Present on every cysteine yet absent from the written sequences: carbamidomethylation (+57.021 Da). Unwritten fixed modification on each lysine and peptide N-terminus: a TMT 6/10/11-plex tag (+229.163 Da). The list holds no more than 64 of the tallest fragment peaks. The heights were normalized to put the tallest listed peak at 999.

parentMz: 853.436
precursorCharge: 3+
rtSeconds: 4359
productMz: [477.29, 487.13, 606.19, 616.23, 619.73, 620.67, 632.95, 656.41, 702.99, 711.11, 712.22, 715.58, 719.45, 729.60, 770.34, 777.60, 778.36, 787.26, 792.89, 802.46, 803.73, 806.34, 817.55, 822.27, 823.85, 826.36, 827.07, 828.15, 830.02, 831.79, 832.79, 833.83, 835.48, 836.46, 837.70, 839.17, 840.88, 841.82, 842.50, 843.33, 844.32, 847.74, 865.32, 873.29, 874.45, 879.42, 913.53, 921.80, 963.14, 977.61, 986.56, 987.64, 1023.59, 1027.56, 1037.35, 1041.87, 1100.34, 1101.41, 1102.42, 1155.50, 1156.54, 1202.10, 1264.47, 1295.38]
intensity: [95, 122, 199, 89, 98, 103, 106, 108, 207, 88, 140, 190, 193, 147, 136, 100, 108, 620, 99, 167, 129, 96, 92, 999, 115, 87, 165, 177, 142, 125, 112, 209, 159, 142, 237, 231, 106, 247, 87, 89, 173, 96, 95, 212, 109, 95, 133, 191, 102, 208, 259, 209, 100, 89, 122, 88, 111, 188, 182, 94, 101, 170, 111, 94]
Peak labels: 616.23 is y5 | 715.58 is y6 | 802.46 is y7 | 844.32 is y15(2+) | 656.41 is b4 | 770.34 is b5 | 729.60 is b11(2+) | 487.13 is y4 or y13(3+) | 787.26 is y14(2+) or b12(2+) | 986.56 is y9 or b7 | 847.74 is p-18(3+)
Best match: NQALNTDNYGHDLASVQ(+0.98)ALQR
P(correct): 0.65
Next best: NQALNTDNYGHDLASVQALQ(+0.98)R (0.25)
The doubt is over which residue is modified.

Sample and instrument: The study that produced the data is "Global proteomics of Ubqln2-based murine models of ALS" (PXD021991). Species in the dataset: Homo sapiens and Mus musculus. Conditions of this sample: material: hippocampus; tmt channels: Ubqln2 knockout and wild type littermates mixed; method: TMT10-plex SPS-MS3, Orbitrap Fusion; fraction: 1. The proteins underwent trypsin digestion. Ions fragmented via CID. MS2 resolution: low (0.5 m/z tolerance).